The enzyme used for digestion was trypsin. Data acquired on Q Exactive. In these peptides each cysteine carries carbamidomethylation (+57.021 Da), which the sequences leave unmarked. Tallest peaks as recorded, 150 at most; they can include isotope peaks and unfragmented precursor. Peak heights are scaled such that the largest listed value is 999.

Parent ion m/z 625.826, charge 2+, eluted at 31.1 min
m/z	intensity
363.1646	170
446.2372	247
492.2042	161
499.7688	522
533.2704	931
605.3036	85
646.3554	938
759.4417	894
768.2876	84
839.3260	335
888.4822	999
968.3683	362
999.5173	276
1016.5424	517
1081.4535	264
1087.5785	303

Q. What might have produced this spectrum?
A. YAQELISGVDR
Conf.: 0.99

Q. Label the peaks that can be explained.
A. 888.4822 y8, 646.3554 y6, 533.2704 y5, 759.4417 y7, 499.7688 y9-H2O²⁺, 1016.5424 y9, 1087.5785 y10, 999.5173 y9-NH3, 446.2372 y4, 363.1646 b3

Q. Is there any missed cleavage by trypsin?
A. Zero missed sites.